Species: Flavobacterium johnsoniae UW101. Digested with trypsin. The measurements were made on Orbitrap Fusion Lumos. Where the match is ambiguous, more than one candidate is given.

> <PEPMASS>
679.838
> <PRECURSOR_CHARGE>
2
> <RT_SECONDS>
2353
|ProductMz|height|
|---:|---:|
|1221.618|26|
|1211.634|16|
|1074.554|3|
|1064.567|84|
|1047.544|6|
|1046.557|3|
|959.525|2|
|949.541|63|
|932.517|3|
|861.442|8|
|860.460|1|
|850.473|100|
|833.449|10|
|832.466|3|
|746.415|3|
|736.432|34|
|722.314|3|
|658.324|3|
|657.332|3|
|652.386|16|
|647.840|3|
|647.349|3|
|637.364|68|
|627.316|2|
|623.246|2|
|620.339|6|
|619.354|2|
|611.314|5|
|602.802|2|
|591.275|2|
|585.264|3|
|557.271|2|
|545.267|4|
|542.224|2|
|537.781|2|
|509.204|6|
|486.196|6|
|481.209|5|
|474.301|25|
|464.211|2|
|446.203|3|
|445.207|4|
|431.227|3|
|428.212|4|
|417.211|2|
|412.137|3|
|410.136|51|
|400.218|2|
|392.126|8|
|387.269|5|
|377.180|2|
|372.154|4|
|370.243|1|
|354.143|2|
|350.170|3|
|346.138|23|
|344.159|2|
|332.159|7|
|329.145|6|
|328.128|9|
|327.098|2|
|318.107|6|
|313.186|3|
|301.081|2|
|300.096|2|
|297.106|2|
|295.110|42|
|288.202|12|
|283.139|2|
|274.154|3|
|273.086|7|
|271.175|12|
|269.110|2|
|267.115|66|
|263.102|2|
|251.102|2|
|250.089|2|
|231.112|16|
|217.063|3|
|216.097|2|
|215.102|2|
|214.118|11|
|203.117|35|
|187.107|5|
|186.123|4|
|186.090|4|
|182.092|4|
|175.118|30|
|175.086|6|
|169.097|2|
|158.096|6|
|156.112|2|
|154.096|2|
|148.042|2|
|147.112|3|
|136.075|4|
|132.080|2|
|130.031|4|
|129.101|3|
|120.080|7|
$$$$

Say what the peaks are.
y7 at 850.47, y9 at 1064.57, y5 at 637.36, a2 at 267.12, y8 at 949.54, b3 at 410.14, b2 at 295.11, y6 at 736.43, y1 at 175.12, y4 at 474.30, b3-CH4SO at 346.14, b2-CH4SO at 231.11, y10 at 1211.63, y2-NH3 at 271.18, y2 at 288.20, int(VN) at 214.12, y7-NH3 at 833.45, b3-H2O at 392.13, imm F at 120.08, int(VYS-H2O) at 332.16, int(DVN) at 329.15, y5-NH3 at 620.34, y9-NH3 at 1047.54, b4 at 509.20, a4 at 481.21, y3 at 387.27, int(SV) at 187.11, int(VN-CO) at 186.12, int(DVNV) at 428.21, imm Y at 136.08, b4-CH4SO at 445.21, y9-H2O at 1046.56, int(VNV) at 313.19, b6 at 722.31, int(VYS) at 350.17, y8-NH3 at 932.52, y7-H2O at 832.47, precursor-CH4SO^2 at 647.84, b5 at 623.25, int(NVYS) at 464.21, int(NVY) at 377.18, int(FD) at 263.10, int(YS) at 251.10, int(DV) at 215.10, y5-H2O at 619.35, int(SV-H2O) at 169.10, y3-NH3 at 370.24

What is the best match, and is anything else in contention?
M[+15.9949]FDVNVYSVLR (confident, 99%)

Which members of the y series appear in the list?
y1, y2, y3, y4, y5, y6, y7, y8, y9 and y10.